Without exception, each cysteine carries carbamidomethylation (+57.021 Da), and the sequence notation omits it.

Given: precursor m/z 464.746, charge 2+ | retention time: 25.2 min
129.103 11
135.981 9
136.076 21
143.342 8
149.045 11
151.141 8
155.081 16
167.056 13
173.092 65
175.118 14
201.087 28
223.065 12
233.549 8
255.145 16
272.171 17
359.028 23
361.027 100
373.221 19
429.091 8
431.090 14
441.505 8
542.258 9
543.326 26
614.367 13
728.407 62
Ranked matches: {"AEGGAGITPR": "almost certain"}
PTMs: none; Elemental formula: C38H65N13O14; Share of listed intensity explained: 48%; Bond coverage: 6 of 9; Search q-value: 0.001; Protein: Plasma membrane channel protein (Aqy1) (KXV57_006799, A0A9P8ST70); Position in protein: 120-129; Protein's organism: Aspergillus fumigatus; Measured neutral mass: 927.477 Da
Matched peaks:
129.103 11 ?
135.981 9 ?
136.076 21 ?
143.342 8 ?
149.045 11 ?
151.141 8 ?
155.081 16 ?
167.056 13 ?
173.092 65 a2
175.118 14 y1
201.087 28 b2
223.065 12 ?
233.549 8 ?
255.145 16 y2-NH3
272.171 17 y2
359.028 23 ?
361.027 100 ?
373.221 19 y3
429.091 8 ?
431.090 14 ?
441.505 8 ?
542.258 9 ?
543.326 26 y5
614.367 13 y6
728.407 62 y8

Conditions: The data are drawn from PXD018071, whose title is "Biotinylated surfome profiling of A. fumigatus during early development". Species: Aspergillus fumigatus CEA10. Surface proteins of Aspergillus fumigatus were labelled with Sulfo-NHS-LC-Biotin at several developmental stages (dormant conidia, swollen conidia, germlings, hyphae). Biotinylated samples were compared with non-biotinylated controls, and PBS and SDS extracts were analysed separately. Experimental condition: strain: CEA10; extract: SDS buffer extract. The protein sample was treated with trypsin for digestion. Source instrument: Q Exactive HF.